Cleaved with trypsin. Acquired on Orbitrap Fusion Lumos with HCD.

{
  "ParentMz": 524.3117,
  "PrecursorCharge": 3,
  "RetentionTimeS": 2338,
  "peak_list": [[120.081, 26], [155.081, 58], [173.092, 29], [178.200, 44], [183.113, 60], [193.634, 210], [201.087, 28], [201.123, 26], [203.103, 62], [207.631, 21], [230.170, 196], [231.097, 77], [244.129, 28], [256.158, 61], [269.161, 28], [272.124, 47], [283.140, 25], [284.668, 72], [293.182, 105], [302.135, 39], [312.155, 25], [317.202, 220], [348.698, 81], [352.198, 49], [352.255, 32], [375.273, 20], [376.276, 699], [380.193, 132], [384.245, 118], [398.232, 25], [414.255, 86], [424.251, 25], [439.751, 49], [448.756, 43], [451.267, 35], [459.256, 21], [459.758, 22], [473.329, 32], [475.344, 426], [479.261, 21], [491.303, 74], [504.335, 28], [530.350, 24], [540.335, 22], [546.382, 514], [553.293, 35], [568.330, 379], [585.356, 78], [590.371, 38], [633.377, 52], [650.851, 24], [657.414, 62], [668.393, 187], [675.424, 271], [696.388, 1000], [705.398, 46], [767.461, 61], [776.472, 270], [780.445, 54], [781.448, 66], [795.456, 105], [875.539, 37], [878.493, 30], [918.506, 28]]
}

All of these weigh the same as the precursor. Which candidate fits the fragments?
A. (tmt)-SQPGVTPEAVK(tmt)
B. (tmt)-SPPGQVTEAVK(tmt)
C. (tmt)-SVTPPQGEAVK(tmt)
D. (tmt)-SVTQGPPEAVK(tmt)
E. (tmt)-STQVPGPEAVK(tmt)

B fits best.

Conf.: 99%
Fragment annotation: internal PG at 155.081, internal EA-28 at 173.092, internal VT-18 at 183.113, internal EA at 201.087, internal VT at 201.123, internal TE-28 at 203.103, cleaved tag at 230.170, internal TE at 231.097, internal PGQ at 283.140, internal TEA at 302.135, b1 at 317.202, y1 at 376.276, internal PPGQ at 380.193, b2 at 414.255, y2 at 475.344, internal PPGQV at 479.261, a4 at 540.335, y3 at 546.382, b4 at 568.330, y4-18 at 657.414, a5 at 668.393, y4 at 675.424, b5 at 696.388, a6 at 767.461, y5 at 776.472, b6 at 795.456, y6 at 875.539, b7-18 at 878.493